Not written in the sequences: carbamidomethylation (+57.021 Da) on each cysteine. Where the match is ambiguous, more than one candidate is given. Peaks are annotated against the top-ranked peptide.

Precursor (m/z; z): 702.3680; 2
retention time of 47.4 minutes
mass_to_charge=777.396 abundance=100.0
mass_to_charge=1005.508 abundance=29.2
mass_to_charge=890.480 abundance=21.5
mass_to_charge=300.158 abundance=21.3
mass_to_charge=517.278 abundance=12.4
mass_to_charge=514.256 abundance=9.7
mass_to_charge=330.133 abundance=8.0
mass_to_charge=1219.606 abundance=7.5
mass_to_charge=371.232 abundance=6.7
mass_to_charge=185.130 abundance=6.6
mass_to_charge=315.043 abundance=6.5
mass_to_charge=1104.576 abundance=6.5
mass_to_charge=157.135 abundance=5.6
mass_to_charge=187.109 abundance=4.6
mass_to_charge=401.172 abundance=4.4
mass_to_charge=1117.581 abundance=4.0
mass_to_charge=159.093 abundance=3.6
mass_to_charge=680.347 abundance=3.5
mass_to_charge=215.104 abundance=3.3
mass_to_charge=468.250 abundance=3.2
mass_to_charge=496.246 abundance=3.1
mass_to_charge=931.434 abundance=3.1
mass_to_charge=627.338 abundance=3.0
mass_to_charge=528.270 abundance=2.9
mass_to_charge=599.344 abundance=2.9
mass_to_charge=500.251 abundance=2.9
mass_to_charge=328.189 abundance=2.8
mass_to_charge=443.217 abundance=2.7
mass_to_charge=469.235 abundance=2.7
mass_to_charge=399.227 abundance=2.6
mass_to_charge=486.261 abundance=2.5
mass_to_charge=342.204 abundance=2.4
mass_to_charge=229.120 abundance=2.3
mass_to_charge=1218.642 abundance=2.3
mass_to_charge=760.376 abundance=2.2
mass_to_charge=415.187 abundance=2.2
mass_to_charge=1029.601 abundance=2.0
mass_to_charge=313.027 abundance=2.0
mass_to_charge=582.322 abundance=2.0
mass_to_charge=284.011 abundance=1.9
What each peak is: 157.135 = a2, 185.130 = b2, 187.109 = int N(deam)V-28, 215.104 = int N(deam)V, 229.120 = int DL, 300.158 = b3, 328.189 = int VDL, 330.133 = int N(deam)VD, 371.232 = a4, 399.227 = b4, 401.172 = int AN(deam)VD, 443.217 = int N(deam)VDL, 486.261 = a5, 496.246 = b5-18, 500.251 = y5-17, 514.256 = b5, 517.278 = y5, 599.344 = a6, 627.338 = b6, 680.347 = y6, 760.376 = y7-17, 777.396 = y7, 890.480 = y8, 1005.508 = y9, 1104.576 = y10, 1219.606 = y11
Shortlist:
1. LAN(deam)VDLPYPASSR: 0.99
Elemental formula: C62H98N16O21; Monoisotopic mass: 1402.7092 Da; Mass error: +8.7 ppm; Matched intensity: 87%; Protein: Transcription factor IIIB 50 kDa subunit (BRF2, Q9HAW0); Protein positions: 253-265; Species: Homo sapiens

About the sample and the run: Sample species: Homo sapiens. Cleaved with trypsin. Frag. method: HCD.